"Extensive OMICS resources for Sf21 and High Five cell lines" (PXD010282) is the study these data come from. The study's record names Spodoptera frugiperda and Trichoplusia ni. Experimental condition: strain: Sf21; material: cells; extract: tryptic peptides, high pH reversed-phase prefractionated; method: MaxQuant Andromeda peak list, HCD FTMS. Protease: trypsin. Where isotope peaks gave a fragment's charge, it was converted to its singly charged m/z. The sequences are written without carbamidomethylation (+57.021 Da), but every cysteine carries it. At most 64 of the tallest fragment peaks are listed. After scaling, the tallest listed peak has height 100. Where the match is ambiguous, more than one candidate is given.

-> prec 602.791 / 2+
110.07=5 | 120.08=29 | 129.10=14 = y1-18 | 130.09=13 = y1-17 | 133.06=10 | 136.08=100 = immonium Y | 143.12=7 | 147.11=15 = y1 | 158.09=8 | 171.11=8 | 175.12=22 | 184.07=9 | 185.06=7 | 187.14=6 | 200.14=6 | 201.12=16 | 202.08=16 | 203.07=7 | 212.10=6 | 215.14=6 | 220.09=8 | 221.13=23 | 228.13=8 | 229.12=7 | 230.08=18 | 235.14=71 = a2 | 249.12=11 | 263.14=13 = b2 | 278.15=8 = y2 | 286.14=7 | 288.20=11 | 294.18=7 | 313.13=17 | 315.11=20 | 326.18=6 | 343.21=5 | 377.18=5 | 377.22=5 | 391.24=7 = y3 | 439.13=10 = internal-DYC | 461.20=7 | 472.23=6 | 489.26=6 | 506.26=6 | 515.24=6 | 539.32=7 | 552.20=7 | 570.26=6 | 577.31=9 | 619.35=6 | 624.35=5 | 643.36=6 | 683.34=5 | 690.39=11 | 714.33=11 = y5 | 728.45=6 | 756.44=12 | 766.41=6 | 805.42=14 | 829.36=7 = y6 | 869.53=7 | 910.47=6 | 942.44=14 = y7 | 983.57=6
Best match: YVIDYCLMK
Assignment confidence: firm
Modified residues: only the fixed ones
Intensity explained: 37%
Backbone bonds with an ion: 6 of 8